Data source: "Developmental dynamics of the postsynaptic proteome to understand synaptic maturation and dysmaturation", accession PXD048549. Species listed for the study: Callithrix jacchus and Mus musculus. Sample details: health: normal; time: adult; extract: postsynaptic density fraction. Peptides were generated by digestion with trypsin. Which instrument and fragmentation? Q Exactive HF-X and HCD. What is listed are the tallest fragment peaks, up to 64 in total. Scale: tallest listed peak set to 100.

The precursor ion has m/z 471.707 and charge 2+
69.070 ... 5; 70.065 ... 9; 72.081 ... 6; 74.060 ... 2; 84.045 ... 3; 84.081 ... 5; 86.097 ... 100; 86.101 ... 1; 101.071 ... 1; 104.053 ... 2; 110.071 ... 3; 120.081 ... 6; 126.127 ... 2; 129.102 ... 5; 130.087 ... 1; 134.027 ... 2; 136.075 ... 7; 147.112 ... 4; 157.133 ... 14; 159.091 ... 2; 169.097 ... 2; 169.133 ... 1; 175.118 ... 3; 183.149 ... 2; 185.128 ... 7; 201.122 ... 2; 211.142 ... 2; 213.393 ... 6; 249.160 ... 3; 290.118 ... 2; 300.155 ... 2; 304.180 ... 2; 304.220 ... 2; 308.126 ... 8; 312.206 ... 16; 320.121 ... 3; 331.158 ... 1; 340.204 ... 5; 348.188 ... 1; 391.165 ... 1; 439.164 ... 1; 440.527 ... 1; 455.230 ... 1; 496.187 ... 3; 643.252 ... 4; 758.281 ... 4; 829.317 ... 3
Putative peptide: IADFGMC(+58.01)K (prob. 0.70); else LADFGMC(+58.01)K (prob. 0.30)
Fragment matches (top candidate):
imm(K-NH3)	84.081
imm(L/I)	86.097
imm(M)	104.053
imm(F)	120.081
y1-H2O	129.102
y1-NH3	130.087
y1	147.112
a2	157.133
b2	185.128
y2-H2O	290.118
b3	300.155
y2	308.126
int DFG	320.121
y3	439.164
y4	496.187
y5	643.252
y6	758.281
y7	829.317